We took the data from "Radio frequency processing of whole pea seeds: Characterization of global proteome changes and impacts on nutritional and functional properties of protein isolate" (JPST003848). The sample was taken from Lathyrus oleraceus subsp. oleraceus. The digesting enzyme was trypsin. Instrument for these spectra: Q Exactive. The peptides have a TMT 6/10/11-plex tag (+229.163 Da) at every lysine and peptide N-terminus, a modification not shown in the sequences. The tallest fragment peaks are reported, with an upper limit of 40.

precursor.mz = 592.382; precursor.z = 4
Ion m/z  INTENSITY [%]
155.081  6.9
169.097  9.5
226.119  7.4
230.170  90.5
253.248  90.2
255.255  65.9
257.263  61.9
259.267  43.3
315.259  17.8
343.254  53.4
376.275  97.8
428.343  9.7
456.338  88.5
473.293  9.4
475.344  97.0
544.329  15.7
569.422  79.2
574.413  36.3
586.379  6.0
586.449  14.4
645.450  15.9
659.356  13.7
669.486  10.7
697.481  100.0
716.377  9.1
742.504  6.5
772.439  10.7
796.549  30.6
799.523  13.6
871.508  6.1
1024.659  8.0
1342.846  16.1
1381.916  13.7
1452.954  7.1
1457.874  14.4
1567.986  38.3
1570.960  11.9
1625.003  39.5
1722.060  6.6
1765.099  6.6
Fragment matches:
* 155.081 = internal-GP
* 169.097 = internal-PA
* 226.119 = internal-GPA
* 230.170 = tag ion
* 315.259 = a1
* 343.254 = b1
* 376.275 = y1
* 428.343 = a2
* 456.338 = b2
* 473.293 = internal-DK
* 475.344 = y2
* 544.329 = internal-DKA
* 569.422 = b3
* 574.413 = y3
* 586.379 = internal-IDK
* 645.450 = y4
* 659.356 = internal-DKAD
* 669.486 = a4
* 697.481 = b4
* 742.504 = y5
* 796.549 = b5
* 799.523 = y6
* 1024.659 = b7
* 1342.846 = y9
* 1381.916 = b8
* 1452.954 = b9
* 1457.874 = y10
* 1567.986 = b10
* 1570.960 = y11
* 1625.003 = b11
* 1722.060 = b12
Putative IDs:
* LILQVIDKADGPAVVK: 0.99
Theoretical neutral mass: 2365.4917 Da; Share of listed intensity explained: 76%; Backbone bonds with an ion: 15 of 15; Protein: Bet v I/Major latex protein domain-containing protein (KIW84_044613, A0A9D5AQL9); Location: 133-148; Organism: Pisum sativum; Precursor neutral mass: 2365.499 Da